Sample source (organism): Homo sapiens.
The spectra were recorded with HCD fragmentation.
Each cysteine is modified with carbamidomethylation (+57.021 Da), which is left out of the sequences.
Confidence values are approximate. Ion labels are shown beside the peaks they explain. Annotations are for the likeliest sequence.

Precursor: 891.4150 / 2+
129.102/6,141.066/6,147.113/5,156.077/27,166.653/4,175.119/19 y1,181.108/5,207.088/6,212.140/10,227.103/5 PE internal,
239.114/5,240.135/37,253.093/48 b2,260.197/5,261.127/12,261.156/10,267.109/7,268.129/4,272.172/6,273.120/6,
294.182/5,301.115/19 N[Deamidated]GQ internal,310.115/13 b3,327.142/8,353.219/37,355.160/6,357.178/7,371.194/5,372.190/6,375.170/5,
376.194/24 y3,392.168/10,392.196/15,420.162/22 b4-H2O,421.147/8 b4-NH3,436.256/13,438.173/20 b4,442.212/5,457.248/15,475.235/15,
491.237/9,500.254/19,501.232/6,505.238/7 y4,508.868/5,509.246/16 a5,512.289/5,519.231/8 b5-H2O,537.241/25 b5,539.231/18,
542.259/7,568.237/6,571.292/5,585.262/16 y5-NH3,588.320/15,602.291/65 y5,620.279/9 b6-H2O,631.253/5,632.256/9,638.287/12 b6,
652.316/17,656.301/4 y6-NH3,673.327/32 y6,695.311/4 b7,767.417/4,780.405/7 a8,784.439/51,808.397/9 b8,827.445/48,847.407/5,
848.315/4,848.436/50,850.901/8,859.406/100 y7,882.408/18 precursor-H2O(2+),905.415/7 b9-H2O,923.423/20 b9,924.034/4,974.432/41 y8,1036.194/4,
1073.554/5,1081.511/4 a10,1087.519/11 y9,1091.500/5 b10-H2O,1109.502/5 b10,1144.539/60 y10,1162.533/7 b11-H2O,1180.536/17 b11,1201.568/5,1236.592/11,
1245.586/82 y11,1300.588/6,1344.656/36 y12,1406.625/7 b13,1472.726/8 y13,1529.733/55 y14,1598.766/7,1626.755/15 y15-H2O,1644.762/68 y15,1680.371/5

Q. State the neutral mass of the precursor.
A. 1780.815 Da = 2 × (m/z − 1.00728).

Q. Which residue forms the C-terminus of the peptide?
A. Arginine, symbol R.

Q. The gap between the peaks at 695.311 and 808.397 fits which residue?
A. Subtraction gives 113.086, which matches the residue mass of leucine or isoleucine (L/I) (113.084).

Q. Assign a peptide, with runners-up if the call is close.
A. HN[Deamidated]GQVTGIDWAPESNR (confidence 99%)

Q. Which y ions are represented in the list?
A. y1, y3, y4, y5, y6, y7, y8, y9, y10, y11, y12, y13, y14 and y15.